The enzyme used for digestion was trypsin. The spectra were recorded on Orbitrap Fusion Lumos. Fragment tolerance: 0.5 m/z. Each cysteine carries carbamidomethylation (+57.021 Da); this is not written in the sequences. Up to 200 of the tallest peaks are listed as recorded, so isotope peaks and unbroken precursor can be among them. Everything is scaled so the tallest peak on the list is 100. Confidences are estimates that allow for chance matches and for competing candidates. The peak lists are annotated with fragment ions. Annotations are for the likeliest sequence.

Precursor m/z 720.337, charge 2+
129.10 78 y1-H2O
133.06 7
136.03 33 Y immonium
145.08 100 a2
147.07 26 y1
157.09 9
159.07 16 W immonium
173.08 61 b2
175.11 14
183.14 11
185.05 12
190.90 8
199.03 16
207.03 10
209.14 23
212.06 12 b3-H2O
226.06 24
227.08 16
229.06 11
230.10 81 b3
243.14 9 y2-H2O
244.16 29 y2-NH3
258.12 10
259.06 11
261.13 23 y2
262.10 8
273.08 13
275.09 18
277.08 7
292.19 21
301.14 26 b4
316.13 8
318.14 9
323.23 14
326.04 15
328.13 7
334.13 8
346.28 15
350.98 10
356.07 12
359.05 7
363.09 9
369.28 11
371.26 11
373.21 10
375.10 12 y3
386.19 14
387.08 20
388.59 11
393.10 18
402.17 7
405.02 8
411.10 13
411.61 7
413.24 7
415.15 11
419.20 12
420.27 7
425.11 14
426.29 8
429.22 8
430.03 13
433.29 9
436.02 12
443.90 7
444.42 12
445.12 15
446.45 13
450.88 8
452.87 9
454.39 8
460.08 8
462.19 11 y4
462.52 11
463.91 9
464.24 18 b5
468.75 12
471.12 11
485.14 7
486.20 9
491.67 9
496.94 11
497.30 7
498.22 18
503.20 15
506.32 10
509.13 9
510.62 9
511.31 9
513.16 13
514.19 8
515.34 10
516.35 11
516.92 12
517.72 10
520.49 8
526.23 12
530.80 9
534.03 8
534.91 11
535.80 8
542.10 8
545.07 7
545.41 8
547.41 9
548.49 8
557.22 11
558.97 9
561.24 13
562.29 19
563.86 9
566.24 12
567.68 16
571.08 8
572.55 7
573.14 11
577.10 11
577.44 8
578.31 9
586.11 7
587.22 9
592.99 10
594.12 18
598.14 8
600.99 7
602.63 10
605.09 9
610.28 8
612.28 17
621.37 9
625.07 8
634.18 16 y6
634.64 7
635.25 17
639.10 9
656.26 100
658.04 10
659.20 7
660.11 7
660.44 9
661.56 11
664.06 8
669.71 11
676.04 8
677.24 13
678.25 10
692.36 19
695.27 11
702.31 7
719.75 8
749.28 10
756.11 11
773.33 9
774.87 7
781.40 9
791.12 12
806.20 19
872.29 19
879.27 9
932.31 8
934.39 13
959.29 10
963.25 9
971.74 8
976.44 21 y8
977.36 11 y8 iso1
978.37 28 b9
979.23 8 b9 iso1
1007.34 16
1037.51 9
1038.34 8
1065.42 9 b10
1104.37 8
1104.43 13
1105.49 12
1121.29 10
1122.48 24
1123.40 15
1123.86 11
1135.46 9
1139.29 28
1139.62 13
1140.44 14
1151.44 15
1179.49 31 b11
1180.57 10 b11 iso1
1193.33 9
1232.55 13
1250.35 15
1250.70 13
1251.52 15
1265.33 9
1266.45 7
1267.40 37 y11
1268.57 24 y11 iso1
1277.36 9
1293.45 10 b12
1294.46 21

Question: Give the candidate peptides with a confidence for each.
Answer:
1. TAGAYWRGDSNNK [0.99]

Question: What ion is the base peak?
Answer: You are looking at a2 at m/z 145.08, which corresponds to the first 2 residues (TA), charge 1+, minus CO.

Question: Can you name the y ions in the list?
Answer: y1, y2, y3, y4, y6, y8 and y11.

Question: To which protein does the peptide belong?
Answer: Threonine--tRNA ligase (thrS, Q8XE27), residues 201 to 213.

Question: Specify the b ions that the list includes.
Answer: b2, b3, b4, b5, b9, b10, b11 and b12.